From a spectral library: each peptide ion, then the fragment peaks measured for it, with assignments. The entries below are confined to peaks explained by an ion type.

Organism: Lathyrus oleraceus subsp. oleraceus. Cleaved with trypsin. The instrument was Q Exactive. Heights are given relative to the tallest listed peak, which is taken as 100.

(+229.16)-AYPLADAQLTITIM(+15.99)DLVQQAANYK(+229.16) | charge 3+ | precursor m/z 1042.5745
136.076	7	imm. Y
187.071	10	int AD
187.144	16	int LT-CO
215.138	7	int LT
228.134	6	int VQ
230.170	58	tag ion
263.069	17	int M(+15.99)D
301.207	9	b(1)
376.153	20	int IM(+15.99)D
376.275	45	y(1)
397.207	9	int PLAD
436.277	8	a(2)
464.271	51	b(2)
477.201	7	int TIM(+15.99)D
539.339	26	y(2)
561.322	8	b(3)
646.411	12	a(4)
653.382	21	y(3)
674.408	31	b(4)
724.420	20	y(4)
745.443	26	b(5)
795.458	29	y(5)
860.470	100	b(6)
923.517	7	y(6)
931.511	23	b(7)
1034.545	9	y(7)-NH3
1059.570	41	b(8)
1172.644	15	b(9)
P(correct): 99%

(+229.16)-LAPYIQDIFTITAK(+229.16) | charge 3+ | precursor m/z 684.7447
120.081	19	imm. F
136.076	4	imm. Y
187.144	8	int TI-CO
197.128	2	int TI-H2O
201.123	6	int DI-CO
215.139	4	int TI
216.098	2	int QD-CO
221.128	2	int FT-CO
229.118	2	int DI
230.170	33	tag ion
231.113	3	int FT-H2O
233.128	2	int PY-CO
242.150	4	int IQ
244.093	20	int QD
249.123	4	int FT
261.123	3	int PY
315.259	7	a(1)
343.254	22	b(1)
357.177	15	int IQD
374.207	2	int PYI
376.276	38	y(1)
386.296	5	a(2)
414.291	55	b(2)
447.313	33	y(2)
511.344	13	b(3)
530.351	2	y(3)-H2O
548.361	55	y(3)
617.291	6	int PYIQD
646.413	19	a(4)
661.445	14	y(4)
674.407	100	b(4)
759.497	15	a(5)
762.492	15	y(5)
787.491	38	b(5)
909.560	8	y(6)
915.551	6	b(6)
1030.578	49	b(7)
1143.656	3	b(8)
P(correct): 99%